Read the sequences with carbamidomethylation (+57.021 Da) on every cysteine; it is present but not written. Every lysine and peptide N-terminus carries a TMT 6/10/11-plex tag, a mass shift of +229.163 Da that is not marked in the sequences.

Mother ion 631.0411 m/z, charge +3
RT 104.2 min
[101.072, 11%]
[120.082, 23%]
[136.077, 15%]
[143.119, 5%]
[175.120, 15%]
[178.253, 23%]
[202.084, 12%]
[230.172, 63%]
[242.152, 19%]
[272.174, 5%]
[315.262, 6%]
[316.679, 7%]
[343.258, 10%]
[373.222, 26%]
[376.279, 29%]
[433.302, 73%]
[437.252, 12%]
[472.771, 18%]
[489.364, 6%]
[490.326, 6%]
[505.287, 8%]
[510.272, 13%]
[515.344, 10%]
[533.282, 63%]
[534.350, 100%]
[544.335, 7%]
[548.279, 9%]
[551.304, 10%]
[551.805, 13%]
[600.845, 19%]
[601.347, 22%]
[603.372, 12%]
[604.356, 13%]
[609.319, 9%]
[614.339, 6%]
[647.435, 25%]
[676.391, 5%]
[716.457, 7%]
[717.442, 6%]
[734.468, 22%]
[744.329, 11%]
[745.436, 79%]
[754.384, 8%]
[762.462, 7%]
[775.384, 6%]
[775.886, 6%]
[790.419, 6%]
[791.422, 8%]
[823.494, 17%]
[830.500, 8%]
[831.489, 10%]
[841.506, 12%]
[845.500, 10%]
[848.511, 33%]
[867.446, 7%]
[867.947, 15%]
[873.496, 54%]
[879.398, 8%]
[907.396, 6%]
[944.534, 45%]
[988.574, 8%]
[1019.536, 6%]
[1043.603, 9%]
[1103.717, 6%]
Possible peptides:
1. SSEVLQAVNSLTGK [99%]
Calculated mass: 1890.0828 Da; Share of listed intensity explained: 60%; Backbone bonds with an ion: 10 of 13; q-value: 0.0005; Taxon: Desulfitobacterium hafniense; Order taken from the database: S1-E3, V4-L5
Fragment matches:
[101.072, 11%] "Q immonium"
[120.082, 23%] "none"
[136.077, 15%] "none"
[143.119, 5%] "none"
[175.120, 15%] "none"
[178.253, 23%] "none"
[202.084, 12%] "int. NS"
[230.172, 63%] "intact tag"
[242.152, 19%] "int. LQ"
[272.174, 5%] "none"
[315.262, 6%] "none"
[316.679, 7%] "none"
[343.258, 10%] "none"
[373.222, 26%] "none"
[376.279, 29%] "y1"
[433.302, 73%] "y2"
[437.252, 12%] "none"
[472.771, 18%] "none"
[489.364, 6%] "none"
[490.326, 6%] "none"
[505.287, 8%] "a3"
[510.272, 13%] "none"
[515.344, 10%] "none"
[533.282, 63%] "b3"
[534.350, 100%] "y3"
[544.335, 7%] "none"
[548.279, 9%] "none"
[551.304, 10%] "none"
[551.805, 13%] "none"
[600.845, 19%] "none"
[601.347, 22%] "none"
[603.372, 12%] "none"
[604.356, 13%] "none"
[609.319, 9%] "none"
[614.339, 6%] "b4-H2O"
[647.435, 25%] "y4"
[676.391, 5%] "none"
[716.457, 7%] "y5-H2O"
[717.442, 6%] "y5-NH3"
[734.468, 22%] "y5"
[744.329, 11%] "none"
[745.436, 79%] "b5"
[754.384, 8%] "none"
[762.462, 7%] "none"
[775.384, 6%] "none"
[775.886, 6%] "none"
[790.419, 6%] "none"
[791.422, 8%] "none"
[823.494, 17%] "none"
[830.500, 8%] "y6-H2O"
[831.489, 10%] "y6-NH3"
[841.506, 12%] "none"
[845.500, 10%] "a6"
[848.511, 33%] "y6"
[867.446, 7%] "none"
[867.947, 15%] "none"
[873.496, 54%] "b6"
[879.398, 8%] "none"
[907.396, 6%] "none"
[944.534, 45%] "b7"
[988.574, 8%] "none"
[1019.536, 6%] "none"
[1043.603, 9%] "b8"
[1103.717, 6%] "none"

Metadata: Sample species: Desulfitobacterium hafniense DCB-2. Digestion was done with trypsin. Acquisition details: instrument Orbitrap Fusion Lumos, fragmentation HCD.